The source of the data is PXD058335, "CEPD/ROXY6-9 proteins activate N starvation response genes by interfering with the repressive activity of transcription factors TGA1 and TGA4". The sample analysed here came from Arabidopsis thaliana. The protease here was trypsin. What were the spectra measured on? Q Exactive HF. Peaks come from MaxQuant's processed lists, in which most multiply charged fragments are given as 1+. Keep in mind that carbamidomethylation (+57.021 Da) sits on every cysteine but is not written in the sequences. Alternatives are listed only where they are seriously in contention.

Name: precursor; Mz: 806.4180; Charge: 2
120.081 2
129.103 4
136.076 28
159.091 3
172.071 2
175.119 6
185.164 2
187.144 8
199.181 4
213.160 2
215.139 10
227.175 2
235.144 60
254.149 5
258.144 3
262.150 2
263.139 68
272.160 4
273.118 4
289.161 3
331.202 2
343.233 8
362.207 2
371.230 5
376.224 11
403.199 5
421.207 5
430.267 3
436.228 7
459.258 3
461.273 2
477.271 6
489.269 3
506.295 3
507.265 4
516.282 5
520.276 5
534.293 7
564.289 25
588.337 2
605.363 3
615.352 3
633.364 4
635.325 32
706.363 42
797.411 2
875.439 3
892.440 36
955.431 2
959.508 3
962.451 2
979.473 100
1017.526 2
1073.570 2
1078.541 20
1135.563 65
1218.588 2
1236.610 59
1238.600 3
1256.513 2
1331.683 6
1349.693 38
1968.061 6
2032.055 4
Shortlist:
#1 YVLTGVSWAAGAFNR [0.99]
PTMs: none
Molecular formula: C75H110N20O20
Matched intensity: 89%
Bonds covered: 13 of 14
Observed mass: 1610.821 Da
Residues the ladder does not order: Y1-V2
Peaks accounted for: 120.08 [imm(F)], 136.08 [imm(Y)], 159.09 [imm(W)], 175.12 [y1], 185.16 [int VL-CO], 187.14 [int LT-CO], 213.16 [int VL], 215.14 [int LT], 235.14 [a2], 254.15 [int LTG-H2O], 258.14 [int TGV], 263.14 [b2], 272.16 [int LTG], 289.16 [y2], 371.23 [int VLTG], 376.22 [b3], 436.23 [y3], 459.26 [b4-H2O], 477.27 [b4], 506.30 [a5], 507.27 [y4], 516.28 [b5-H2O], 534.29 [b5], 564.29 [y5], 605.36 [a6], 615.35 [b6-H2O], 633.36 [b6], 635.33 [y6], 706.36 [y7], 797.41 [prec-H2O 2+], 892.44 [y8], 962.45 [y9-NH3], 979.47 [y9], 1078.54 [y10], 1135.56 [y11], 1236.61 [y12], 1331.68 [y13-H2O], 1349.69 [y13]